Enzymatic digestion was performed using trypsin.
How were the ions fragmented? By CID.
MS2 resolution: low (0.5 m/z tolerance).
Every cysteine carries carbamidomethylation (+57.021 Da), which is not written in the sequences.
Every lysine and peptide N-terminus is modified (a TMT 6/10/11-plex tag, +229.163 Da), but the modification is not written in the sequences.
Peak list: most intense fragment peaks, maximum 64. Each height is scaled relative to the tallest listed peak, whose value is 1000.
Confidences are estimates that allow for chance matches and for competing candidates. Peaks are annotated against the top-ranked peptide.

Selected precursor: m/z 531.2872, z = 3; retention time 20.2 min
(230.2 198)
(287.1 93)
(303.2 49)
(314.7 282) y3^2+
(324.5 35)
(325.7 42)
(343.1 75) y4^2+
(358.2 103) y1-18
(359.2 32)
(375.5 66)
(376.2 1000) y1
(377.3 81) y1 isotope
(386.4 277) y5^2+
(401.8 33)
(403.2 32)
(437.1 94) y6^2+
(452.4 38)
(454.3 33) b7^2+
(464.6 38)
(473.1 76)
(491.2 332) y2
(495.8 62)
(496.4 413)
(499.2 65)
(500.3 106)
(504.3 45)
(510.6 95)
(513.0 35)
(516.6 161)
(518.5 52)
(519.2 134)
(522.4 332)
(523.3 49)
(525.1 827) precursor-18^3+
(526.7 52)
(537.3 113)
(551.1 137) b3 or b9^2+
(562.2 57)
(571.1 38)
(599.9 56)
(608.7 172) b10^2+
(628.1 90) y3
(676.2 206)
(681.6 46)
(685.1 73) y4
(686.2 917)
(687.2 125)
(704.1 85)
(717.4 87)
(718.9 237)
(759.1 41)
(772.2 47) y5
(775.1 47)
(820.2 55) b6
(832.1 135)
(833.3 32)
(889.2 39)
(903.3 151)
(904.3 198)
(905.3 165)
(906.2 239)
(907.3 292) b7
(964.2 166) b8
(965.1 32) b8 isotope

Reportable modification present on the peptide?
No.

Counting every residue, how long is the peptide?
11 residues.

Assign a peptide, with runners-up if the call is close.
- YGTPATSGHDK (0.99)

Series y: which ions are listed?
y1, y2, y3, y4, y5 and y6.